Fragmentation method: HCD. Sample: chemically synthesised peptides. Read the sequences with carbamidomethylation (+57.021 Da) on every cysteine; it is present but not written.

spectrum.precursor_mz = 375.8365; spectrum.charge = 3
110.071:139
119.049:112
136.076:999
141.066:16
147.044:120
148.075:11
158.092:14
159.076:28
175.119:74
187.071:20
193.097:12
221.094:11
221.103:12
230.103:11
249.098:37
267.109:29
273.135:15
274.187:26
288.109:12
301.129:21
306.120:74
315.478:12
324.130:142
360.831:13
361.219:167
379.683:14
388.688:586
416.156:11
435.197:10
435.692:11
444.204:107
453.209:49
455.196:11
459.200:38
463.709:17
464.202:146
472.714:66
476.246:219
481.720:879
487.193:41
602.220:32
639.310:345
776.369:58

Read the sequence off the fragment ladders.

The 3+ precursor at m/z 375.8365 corresponds to a neutral mass of 1124.488 Da.

Take water plus a proton (19.018) as the start and read the y series from the C-terminus:
y1 175.119: +156.101 = R
y2 274.187: +99.068 = V
y3 361.219: +87.032 = S
y4 476.246: +115.027 = D
y5 639.310: +163.064 = Y
y6 776.369: +137.059 = H
Spacing between the final y ion and MH+: 349.13 = tentatively W + Y, order unknown

b ladder as read from the N-terminus, with a proton (1.007) as the base:
b2 221.094: +220.087 = tentatively G + Y, order unknown
b4 487.193: +266.099 = tentatively E + H, order unknown

From b 221.094, y 776.369 and the neutral mass: 129.04 = E

What the steps support is <220.087>EHYDSVR; they leave the rest open.

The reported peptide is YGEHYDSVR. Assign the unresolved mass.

220.087: YG, 220.085 by calculation
Calculated mass 1124.489 Da; observed 1124.488 Da.

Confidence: high
Peak labels: immonium Y = 136.08 | y8++ = 481.72 | y6++ = 388.69 | y5 = 639.31 | y4 = 476.25 | y3 = 361.22 | internal GEH = 324.13 | immonium H = 110.07 | y7-H2O++ = 444.20 | internal GEH-H2O = 306.12 | y1 = 175.12 | y8-H2O++ = 472.71 | y6 = 776.37 | y7++ = 453.21 | b4 = 487.19 | a4 = 459.20 | internal EH-H2O = 249.10 | internal EH = 267.11 | internal GE-CO = 159.08 | y2 = 274.19 | internal HY = 301.13 | internal GE = 187.07 | internal HY-CO = 273.14 | y1-NH3 = 158.09 | y6-H2O++ = 379.68 | a2 = 193.10 | internal HYD = 416.16 | b2 = 221.09